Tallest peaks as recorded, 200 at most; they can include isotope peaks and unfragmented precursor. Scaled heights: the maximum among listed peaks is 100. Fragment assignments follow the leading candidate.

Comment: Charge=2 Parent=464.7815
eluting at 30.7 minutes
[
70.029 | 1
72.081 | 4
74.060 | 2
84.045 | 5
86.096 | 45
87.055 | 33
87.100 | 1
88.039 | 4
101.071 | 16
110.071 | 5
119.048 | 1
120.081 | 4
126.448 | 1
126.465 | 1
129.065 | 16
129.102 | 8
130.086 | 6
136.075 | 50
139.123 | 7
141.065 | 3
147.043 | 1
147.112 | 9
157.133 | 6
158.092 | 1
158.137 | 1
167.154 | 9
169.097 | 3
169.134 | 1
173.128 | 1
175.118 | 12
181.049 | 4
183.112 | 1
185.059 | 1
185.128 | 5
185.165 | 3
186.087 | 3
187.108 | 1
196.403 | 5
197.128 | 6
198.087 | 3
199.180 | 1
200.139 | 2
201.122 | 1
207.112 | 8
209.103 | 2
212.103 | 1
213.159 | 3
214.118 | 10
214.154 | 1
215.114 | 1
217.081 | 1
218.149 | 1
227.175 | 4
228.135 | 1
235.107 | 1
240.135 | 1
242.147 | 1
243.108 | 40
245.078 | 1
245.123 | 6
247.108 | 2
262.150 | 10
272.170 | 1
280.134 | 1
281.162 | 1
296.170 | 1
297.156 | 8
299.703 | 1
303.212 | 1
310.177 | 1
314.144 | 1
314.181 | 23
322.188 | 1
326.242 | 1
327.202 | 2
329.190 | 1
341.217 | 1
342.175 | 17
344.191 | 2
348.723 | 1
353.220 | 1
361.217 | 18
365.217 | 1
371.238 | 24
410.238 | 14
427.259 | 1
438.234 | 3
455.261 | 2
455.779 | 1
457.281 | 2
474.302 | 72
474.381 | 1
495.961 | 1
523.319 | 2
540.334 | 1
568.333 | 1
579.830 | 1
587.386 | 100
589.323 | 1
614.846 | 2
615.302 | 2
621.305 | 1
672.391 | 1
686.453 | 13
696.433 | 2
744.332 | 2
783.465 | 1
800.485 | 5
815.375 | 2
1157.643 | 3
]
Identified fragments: 175.12 -> y1+ | 262.15 -> y2+ | 361.22 -> y3+ | 474.30 -> y4+ | 587.39 -> y5+ | 686.45 -> y6+ | 129.07 -> b2+ | 243.11 -> b3+ | 342.18 -> b4+ | 455.26 -> b5+ | 158.09 -> y1-NH3+ | 245.12 -> y2-NH3+ | 344.19 -> y3-NH3+ | 783.47 -> y7-NH3+ | 438.23 -> b5-NH3+ | 101.07 -> a2+ | 215.11 -> a3+ | 314.18 -> a4+ | 455.78 -> p-H2O++ | 169.10 -> internal VS-H2O | 185.17 -> internal VI-CO | 186.09 -> internal AN | 187.11 -> internal VS | 199.18 -> internal IL-CO | 213.16 -> internal VI | 214.12 -> internal NV | 227.18 -> internal IL | 326.24 -> internal VIL | 327.20 -> internal NVI | 72.08 -> imm V | 86.10 -> imm L/I | 87.06 -> imm N | 87.10 -> imm L/I 13C
Interpretation: GANVILVSR, 99%
Chemical formula: C40H73N13O12
Calculated monoisotopic mass: 927.5502 Da
Share of listed intensity explained: 64%
Cleavages seen: 7 of 8
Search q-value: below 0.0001
Taxon: Sordaria macrospora
Observed mass: 927.548 Da
Residues the ladder does not order: G1-A2

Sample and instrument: The sample derives from Sordaria macrospora. Mycelium ground in liquid nitrogen, buffer extraction, ethanol precipitation, trypsin or GluC digestion; fractionated peptides on Ultimate 3000 nanoLC with Q Exactive HF, or unfractionated on Orbitrap Fusion Lumos for label-free quantification and PRM; PEAKS searches. Sample conditions: strain: R19027 (wild type); genotype: wild type; genome: PRJNA391581; material: mycelium; time: 7 days; medium: BMM liquid medium; method: trypsin digestion, pH 8. Protein digestion was performed with trypsin.